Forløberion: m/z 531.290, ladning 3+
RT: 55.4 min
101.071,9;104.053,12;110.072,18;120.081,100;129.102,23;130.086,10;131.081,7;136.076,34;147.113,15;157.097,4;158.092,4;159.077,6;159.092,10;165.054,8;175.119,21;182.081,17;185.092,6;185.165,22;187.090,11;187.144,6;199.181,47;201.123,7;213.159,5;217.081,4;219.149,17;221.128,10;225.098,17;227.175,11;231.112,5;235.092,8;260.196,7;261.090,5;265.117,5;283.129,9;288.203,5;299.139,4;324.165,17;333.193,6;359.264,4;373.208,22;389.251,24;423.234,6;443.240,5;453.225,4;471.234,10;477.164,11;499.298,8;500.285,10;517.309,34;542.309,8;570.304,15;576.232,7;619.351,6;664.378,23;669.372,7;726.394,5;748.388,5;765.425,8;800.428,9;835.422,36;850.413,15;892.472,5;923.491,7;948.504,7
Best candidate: FVSHVVGTTFQTIR - confident, 99%
Modified residues: none
Share of listed intensity explained: 44%
Backbone bonds with an ion: 10 of 13
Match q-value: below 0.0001
Observed mass: 1590.848 Da
Order taken from the database: F1-H4
Ions assigned: 175.119: y1, 288.203: y2, 389.251: y3, 517.309: y4, 664.378: y5, 765.425: y6, 923.491: y8, 471.234: b4, 570.304: b5, 669.372: b6, 726.394: b7, 158.092: y1-NH3, 499.298: y4-H2O, 500.285: y4-NH3, 453.225: b4-H2O, 219.149: a2, 443.240: a4, 542.309: a5, 324.165: int. VSH, 423.234: int. VSHV, 101.071: immonium Q, 110.072: immonium H, 120.081: immonium F

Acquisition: Source organism: Drosophila melanogaster. Digested with trypsin. The instrument was Q Exactive, and the fragmentation method was HCD.